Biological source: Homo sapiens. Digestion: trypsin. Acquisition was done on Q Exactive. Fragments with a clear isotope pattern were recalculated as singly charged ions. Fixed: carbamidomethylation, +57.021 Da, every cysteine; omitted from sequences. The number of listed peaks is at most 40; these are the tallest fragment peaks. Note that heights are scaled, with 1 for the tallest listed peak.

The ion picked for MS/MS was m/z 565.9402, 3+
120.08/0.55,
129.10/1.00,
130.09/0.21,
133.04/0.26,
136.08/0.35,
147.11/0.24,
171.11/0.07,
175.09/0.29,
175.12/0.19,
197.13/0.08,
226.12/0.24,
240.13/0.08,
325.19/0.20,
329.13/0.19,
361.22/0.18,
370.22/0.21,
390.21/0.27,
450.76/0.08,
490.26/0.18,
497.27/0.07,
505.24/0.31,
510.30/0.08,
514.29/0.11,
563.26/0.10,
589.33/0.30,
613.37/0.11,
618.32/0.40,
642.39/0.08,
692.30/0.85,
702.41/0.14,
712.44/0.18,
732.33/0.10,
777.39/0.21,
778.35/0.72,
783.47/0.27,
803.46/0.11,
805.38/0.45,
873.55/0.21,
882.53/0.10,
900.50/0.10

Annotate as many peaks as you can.
692.30  b5
778.35  y6
805.38  b6
618.32  y5
136.08  imm. Y
505.24  y4
390.21  y3
133.04  imm. C(cam)
777.39  a6
175.12  y1
563.26  b4

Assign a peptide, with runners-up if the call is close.
#1 RDQYELLCLDNTR (0.99)

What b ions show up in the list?
b4, b5 and b6.

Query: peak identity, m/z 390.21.
The annotation at m/z 390.21 is y3, which stands for the last 3 residues (NTR), charge 1+.